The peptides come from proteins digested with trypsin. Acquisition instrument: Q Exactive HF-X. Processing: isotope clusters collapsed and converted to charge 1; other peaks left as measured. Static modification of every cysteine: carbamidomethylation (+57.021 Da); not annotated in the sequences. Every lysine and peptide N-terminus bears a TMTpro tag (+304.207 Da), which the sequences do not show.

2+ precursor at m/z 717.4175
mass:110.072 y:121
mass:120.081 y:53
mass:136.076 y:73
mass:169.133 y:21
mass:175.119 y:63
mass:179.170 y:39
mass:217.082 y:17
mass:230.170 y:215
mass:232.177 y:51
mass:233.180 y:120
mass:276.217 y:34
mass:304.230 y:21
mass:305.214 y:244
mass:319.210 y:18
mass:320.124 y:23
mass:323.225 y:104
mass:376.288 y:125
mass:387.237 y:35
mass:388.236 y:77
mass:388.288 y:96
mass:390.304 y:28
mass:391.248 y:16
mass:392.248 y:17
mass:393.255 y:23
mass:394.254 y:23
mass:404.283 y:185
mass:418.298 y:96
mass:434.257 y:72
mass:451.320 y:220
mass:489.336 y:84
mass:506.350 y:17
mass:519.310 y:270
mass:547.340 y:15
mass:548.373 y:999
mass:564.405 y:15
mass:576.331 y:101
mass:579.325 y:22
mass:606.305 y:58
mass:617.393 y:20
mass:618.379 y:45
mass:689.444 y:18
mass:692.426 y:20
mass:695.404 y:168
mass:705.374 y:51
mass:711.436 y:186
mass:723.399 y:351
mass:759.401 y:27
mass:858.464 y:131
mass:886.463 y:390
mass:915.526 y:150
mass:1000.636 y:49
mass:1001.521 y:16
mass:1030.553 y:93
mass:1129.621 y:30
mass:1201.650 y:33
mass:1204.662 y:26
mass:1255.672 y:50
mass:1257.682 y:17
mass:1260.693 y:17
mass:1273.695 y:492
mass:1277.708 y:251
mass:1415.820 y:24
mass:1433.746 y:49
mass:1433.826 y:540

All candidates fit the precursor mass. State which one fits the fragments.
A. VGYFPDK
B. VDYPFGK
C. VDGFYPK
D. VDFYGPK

Candidate C: VDGFYPK. Count the b and y ions that match: 3 for A, 5 for B, 10 for C and 7 for D.

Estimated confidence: 99%
Peak identities:
  120.081 F immonium
  136.076 Y immonium
  305.214 whole tag
  320.124 internal-DGF
  376.288 a1
  404.283 b1
  451.320 y1
  519.310 b2
  548.373 y2
  576.331 b3
  695.404 a4
  711.436 y3
  723.399 b4
  858.464 a5
  886.463 b5
  915.526 y5
  1030.553 y6
  1433.826 precursor